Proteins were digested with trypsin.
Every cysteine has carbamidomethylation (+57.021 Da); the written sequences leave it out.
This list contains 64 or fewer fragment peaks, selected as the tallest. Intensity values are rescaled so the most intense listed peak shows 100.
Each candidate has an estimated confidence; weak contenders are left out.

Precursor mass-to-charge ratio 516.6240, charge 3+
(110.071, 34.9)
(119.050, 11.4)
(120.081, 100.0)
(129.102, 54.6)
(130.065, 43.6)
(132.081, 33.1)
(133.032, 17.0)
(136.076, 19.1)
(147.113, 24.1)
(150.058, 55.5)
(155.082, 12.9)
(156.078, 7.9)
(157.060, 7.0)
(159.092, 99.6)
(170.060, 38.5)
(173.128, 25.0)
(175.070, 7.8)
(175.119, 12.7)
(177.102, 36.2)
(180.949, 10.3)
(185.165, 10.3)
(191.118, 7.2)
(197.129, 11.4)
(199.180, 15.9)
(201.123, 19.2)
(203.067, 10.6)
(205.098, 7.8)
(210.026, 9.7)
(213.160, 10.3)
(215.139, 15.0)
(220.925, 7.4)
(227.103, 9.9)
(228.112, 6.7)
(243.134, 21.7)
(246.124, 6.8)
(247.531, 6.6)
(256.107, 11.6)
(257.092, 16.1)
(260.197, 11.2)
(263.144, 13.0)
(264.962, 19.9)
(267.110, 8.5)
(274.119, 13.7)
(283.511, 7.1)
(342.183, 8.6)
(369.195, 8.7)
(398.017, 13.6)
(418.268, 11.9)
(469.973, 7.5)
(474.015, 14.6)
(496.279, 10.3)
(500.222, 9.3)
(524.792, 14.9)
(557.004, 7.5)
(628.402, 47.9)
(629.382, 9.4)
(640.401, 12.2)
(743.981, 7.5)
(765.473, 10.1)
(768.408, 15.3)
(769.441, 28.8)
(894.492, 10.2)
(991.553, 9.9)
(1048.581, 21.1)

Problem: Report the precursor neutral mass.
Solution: 1546.850 Da, the result of (m/z minus 1.00728) times 3.

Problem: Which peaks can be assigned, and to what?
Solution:
H immonium: 110.071
y1-H2O: 129.102
y1: 147.113
W immonium: 159.092
y4-NH3 2+: 201.123
a2: 246.124
b2-H2O: 256.107
y2: 260.197
b2: 274.119
b3-H2O: 369.195
y4: 418.268
y9 2+: 496.279
y10 2+: 524.792
y6: 628.402
y7: 765.473
y8: 894.492
y9: 991.553
y10: 1048.581

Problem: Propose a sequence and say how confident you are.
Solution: WSLLGPEHPLASLK (confidence 99%)

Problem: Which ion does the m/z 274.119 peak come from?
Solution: m/z 274.119 is identified as b2, representing the first 2 residues (WS), charge 1+.